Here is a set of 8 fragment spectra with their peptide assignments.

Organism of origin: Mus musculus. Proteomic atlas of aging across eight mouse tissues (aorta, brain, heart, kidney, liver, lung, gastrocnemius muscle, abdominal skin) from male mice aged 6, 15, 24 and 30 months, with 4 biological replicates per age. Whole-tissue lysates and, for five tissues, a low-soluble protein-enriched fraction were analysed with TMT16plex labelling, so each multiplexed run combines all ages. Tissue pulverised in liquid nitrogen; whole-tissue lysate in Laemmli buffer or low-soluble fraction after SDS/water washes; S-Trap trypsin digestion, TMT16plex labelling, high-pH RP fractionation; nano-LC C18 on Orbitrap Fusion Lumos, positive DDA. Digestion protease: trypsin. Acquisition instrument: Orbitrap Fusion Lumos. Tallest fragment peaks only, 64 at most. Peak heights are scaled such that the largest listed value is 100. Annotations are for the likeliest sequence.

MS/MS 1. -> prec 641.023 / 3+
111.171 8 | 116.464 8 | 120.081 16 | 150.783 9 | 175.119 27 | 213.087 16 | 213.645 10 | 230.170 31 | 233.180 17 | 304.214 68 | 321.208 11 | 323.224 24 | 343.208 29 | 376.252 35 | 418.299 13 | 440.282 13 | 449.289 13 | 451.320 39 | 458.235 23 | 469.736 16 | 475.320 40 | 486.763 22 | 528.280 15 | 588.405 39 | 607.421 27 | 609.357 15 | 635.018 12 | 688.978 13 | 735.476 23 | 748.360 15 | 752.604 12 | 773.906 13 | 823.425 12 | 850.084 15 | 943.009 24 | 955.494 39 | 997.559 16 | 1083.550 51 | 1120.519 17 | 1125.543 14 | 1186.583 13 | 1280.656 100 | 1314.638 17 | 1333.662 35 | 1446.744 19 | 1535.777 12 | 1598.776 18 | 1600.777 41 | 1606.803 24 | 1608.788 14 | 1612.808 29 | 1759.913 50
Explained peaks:
175.119  y1
607.421  y2
304.214  y2^2
1186.583  y7
1333.662  y8
1446.744  y9
376.252  b1
475.320  b2
588.405  b3
735.476  b4
997.559  b6
1314.638  b9
635.018  precursor-H2O^3
120.081  immonium F
Call: [+304.2071]-AVLFC[+45.9877]LSDDK[+304.2071]R
Confidence: 90%
Also possible: nothing close
Neutral mass: 1920.047 Da

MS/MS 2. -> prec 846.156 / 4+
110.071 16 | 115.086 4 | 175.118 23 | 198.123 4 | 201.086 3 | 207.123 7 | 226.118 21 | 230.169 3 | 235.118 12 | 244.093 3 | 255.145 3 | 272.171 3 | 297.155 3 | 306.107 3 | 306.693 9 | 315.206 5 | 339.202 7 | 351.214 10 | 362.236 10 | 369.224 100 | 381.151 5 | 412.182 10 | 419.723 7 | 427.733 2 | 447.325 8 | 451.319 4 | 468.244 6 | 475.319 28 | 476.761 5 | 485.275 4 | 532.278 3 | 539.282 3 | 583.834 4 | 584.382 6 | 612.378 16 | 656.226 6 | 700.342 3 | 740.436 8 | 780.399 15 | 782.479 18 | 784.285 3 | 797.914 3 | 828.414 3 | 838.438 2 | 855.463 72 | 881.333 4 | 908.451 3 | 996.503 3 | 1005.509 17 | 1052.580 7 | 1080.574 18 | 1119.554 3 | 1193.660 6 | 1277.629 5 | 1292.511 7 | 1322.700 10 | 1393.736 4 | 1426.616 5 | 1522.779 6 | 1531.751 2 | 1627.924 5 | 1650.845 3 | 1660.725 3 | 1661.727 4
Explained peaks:
175.118  y1
272.171  y2
369.224  y3
780.399  y7
908.451  y8
1005.509  y9
1119.554  y10
1277.629  y12
1426.616  y13
1660.725  y15
362.236  b1
475.319  b2
612.378  b3
306.693  b3^2
740.436  b4
855.463  b5
476.761  b6^2
1080.574  b7
1193.660  b8
1322.700  b9
1393.736  b10
1522.779  b11
1650.845  b13
255.145  y2-NH3
351.214  y3-H2O
838.438  b5-NH3
419.723  b5-NH3^2
468.244  b6-NH3^2
532.278  b7-NH3^2
447.325  a2
584.382  a3
1052.580  a7
198.123  PQ-CO internal
201.086  EA internal
207.123  PH-CO internal
226.118  PQ internal
235.118  PH internal
244.093  QD internal
297.155  QPA internal
339.202  PQL internal
381.151  HQD internal
412.182  PAQD internal
539.282  PQLEA internal
656.226  PHC[+45.9877]GTN internal
110.071  immonium H
1661.727  y15 M+1
Call: [+304.2071]-GIHQDPQLEAEAGAPHC[+45.9877]GTNPQPAQDPPR
Confidence: 90%
Also possible: nothing close
Neutral mass: 3380.595 Da

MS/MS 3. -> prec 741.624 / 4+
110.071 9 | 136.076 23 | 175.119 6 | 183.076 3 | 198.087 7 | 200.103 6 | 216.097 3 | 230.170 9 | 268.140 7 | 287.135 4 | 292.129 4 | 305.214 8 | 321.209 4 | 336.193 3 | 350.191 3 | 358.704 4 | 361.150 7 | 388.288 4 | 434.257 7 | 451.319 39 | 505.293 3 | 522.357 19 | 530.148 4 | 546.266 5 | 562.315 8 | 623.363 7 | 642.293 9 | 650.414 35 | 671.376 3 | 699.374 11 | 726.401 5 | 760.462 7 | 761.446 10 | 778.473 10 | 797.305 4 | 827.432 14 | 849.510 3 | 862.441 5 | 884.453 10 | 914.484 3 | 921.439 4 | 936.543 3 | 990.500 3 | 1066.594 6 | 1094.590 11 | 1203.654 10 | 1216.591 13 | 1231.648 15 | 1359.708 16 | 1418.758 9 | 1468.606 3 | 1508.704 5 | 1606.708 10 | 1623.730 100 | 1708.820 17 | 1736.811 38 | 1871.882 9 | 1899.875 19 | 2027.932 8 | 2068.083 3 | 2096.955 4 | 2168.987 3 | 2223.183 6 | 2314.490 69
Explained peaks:
451.319  y1
522.357  y2
650.414  y4
778.473  y5
849.510  y6
936.543  y7
434.257  b1
505.293  b2
562.315  b3
699.374  b4
350.191  b4^2
827.432  b5
884.453  b6
1094.590  b8
1231.648  b9
1359.708  b10
1508.704  b11
1623.730  b12
1736.811  b13
1899.875  b14
2027.932  b15
761.446  y5-NH3
1606.708  b12-NH3
2096.955  b16-H2O
2168.987  b17-NH3
671.376  a4
1066.594  a8
1203.654  a9
1708.820  a13
1871.882  a14
198.087  QS-H2O internal
200.103  AQ internal
216.097  QS internal
287.135  QSA internal
292.129  YQ internal
530.148  HQC[+45.9877]D internal
110.071  immonium H
136.076  immonium Y
305.214  intact tag
Call: [+304.2071]-EAGHQGPLHQC[+45.9877]DIYQSAQAGAK[+304.2071]
Confidence: 90%
Also possible: nothing close
Neutral mass: 2962.467 Da

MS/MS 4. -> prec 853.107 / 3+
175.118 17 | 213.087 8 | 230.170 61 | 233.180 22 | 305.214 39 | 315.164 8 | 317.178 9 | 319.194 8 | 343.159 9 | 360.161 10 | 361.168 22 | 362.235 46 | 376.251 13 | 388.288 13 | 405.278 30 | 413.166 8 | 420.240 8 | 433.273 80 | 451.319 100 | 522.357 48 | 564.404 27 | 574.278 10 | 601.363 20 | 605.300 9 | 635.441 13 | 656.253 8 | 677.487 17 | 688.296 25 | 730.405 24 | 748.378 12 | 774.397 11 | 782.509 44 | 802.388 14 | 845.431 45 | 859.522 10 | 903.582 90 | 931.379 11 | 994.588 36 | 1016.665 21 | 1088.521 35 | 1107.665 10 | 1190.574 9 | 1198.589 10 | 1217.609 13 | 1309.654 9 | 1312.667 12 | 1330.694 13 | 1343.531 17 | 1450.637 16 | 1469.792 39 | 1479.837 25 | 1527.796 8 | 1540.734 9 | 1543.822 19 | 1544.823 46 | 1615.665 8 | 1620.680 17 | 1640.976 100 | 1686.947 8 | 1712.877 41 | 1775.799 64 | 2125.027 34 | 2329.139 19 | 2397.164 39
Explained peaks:
451.319  y1
522.357  y2
635.441  y3
782.509  y4
994.588  y6
1107.665  y7
1469.792  y10
1712.877  y12
2125.027  y16
362.235  b1
433.273  b2
601.363  b4
730.405  b5
845.431  b6
1088.521  b8
1450.637  b11
1775.799  b14
405.278  a2
213.087  PD internal
413.166  PAED internal
656.253  PAEDQD internal
305.214  intact tag
Call: [+304.2071]-GAPAEDQDC[+45.9877]GRLPDFIAK[+304.2071]
Confidence: 90%
Also possible: nothing close
Neutral mass: 2556.299 Da

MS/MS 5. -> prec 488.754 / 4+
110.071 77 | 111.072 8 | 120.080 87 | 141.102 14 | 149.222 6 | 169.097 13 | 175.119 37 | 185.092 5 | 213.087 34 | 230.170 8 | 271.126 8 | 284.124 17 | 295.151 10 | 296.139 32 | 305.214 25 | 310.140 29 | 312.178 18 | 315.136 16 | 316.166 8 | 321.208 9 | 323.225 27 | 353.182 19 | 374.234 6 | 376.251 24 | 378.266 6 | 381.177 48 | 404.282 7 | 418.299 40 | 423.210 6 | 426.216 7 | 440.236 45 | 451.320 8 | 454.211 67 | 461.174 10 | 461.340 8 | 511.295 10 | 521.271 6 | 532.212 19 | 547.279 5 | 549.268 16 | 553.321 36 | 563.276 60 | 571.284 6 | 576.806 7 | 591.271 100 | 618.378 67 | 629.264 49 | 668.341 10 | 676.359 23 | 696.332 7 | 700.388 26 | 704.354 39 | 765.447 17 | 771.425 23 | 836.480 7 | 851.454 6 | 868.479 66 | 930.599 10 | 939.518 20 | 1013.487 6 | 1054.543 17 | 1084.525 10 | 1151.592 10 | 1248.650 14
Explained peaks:
175.119  y1
312.178  y2
440.236  y3
553.321  y4
700.388  y5
771.425  y6
868.479  y7
939.518  y8
1054.543  y9
1151.592  y10
1248.650  y11
454.211  b1
591.271  b2
296.139  b2^2
704.354  b3
1013.487  b6
1084.525  b7
295.151  y2-NH3
423.210  y3-NH3
851.454  y7-NH3
426.216  a1
563.276  a2
676.359  a3
141.102  AP-CO internal
169.097  AP internal
185.092  PD-CO internal
213.087  PD internal
284.124  PDA internal
310.140  PPD internal
316.166  PAF internal
381.177  PPDA internal
549.268  PPDAPA internal
110.071  immonium H
120.080  immonium F
305.214  intact tag
Call: [+304.2071]-C[+45.9877]HIPPDAPAFIQHR
Confidence: 90%
Also possible: nothing close
Neutral mass: 1950.987 Da

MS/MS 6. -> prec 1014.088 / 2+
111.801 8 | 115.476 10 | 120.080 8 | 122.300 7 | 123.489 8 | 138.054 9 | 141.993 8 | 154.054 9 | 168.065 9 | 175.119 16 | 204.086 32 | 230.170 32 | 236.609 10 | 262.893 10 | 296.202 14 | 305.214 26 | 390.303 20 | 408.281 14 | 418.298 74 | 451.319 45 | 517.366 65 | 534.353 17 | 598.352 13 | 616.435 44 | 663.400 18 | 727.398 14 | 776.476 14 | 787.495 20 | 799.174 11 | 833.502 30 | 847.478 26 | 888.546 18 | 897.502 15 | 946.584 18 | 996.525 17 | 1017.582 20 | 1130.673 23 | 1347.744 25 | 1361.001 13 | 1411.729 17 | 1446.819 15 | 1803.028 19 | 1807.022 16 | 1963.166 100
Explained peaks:
451.319  y1
598.352  y2
727.398  y3
897.502  y5
1411.729  y10
418.298  b1
517.366  b2
616.435  b3
787.495  b5
888.546  b6
1017.582  b7
1130.673  b8
534.353  y2-CH4SO
663.400  y3-CH4SO
833.502  y5-CH4SO
946.584  y6-CH4SO
1347.744  y10-CH4SO
390.303  a1
305.214  intact tag
Call: (+304.21)-LVVGNTEIGIEM(+15.99)K(+304.21)
Confidence: 99%
Also possible: nothing close
Neutral mass: 2026.161 Da; Residues whose order the peaks leave open: G4-N5, G9-I10

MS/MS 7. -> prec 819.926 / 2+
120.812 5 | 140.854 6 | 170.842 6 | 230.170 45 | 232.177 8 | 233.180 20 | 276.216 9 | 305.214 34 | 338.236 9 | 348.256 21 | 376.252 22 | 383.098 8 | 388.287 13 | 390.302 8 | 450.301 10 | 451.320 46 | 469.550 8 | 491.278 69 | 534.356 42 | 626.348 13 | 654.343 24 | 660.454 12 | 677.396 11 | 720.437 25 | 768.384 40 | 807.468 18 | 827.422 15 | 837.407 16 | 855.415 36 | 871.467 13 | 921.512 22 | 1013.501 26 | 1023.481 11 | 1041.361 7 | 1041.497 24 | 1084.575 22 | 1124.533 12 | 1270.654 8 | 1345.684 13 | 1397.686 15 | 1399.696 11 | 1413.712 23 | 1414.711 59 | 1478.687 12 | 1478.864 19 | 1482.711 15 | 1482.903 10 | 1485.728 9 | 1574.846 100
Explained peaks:
451.320  y1
871.467  y4
376.252  b1
491.278  b2
654.343  b3
768.384  b4
855.415  b5
1041.497  b6
534.356  y2-CH4SO
720.437  y3-CH4SO
807.468  y4-CH4SO
921.512  y5-CH4SO
1084.575  y6-CH4SO
837.407  b5-H2O
1023.481  b6-H2O
1124.533  b7-CH4SO
348.256  a1
626.348  a3
827.422  a5
1013.501  a6
305.214  intact tag
Call: (+304.21)-ADYNSWM(+15.99)K(+304.21)
Confidence: 99%
Also possible: nothing close
Neutral mass: 1637.837 Da; Residues whose order the peaks leave open: none

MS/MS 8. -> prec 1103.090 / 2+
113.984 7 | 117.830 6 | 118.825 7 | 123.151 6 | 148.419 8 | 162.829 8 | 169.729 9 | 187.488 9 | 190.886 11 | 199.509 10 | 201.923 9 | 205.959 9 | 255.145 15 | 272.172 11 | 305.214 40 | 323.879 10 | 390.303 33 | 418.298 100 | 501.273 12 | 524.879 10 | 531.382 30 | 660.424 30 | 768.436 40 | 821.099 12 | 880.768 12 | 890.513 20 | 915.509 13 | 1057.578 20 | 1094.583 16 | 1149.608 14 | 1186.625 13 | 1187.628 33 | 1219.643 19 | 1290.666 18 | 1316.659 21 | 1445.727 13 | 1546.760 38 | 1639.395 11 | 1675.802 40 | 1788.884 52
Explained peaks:
272.172  y2
501.273  y5
768.436  y8
915.509  y9
1057.578  y11
1186.625  y12
418.298  b1
531.382  b2
660.424  b3
890.513  b5
1219.643  b8
1290.666  b9
255.145  y2-NH3
390.303  a1
1094.583  precursor-NH3^2
305.214  intact tag
Call: (+304.21)-LLETEEEAAFPLGGATPR
Confidence: 99%
Also possible: nothing close
Neutral mass: 2204.165 Da; Residues whose order the peaks leave open: T4-E5, P11-G13, G14-T16, P17-R18